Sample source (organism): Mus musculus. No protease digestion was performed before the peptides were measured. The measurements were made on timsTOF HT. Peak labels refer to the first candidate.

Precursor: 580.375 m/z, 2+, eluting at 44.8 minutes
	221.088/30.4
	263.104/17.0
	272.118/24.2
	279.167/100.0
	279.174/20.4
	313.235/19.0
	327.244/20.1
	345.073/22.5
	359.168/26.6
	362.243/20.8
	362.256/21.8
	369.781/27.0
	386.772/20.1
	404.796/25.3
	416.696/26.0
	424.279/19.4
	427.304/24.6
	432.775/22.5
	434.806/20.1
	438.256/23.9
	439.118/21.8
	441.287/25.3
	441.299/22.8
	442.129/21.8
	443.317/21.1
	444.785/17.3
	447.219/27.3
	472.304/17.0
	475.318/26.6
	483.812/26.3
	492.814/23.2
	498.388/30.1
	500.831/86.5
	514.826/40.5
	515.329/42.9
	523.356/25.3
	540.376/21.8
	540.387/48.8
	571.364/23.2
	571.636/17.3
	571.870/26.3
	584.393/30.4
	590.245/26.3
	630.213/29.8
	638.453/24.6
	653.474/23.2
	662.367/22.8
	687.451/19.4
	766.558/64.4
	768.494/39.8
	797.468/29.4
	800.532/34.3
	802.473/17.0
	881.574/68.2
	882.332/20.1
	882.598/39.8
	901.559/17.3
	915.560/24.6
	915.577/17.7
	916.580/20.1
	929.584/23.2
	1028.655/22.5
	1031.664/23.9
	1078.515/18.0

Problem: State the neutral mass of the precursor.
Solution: Evaluating 2 × (m/z − 1.00728) gives 1158.735 Da.

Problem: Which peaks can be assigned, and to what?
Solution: 279.17 y2 | 327.24 b6^2+ | 427.30 b4 | 432.78 b8-NH3^2+ | 441.30 b8^2+ | 514.83 b9^2+ | 515.33 b9^2+ isotope | 523.36 b5-NH3 | 540.39 b5 | 571.36 p-H2O^2+ | 571.87 p-NH3^2+ | 653.47 b6 | 766.56 b7 | 881.57 b8 | 1028.66 b9 | 1031.66 y9

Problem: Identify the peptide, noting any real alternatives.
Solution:
#1 KGLKLIIDFI [0.99]

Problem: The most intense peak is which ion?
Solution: The ion observed at m/z 279.167 is y2. It represents the last 2 residues (FI), charge 1+.

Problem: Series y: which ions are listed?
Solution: y2 and y9.

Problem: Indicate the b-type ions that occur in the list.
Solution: b4, b5, b6, b7, b8 and b9.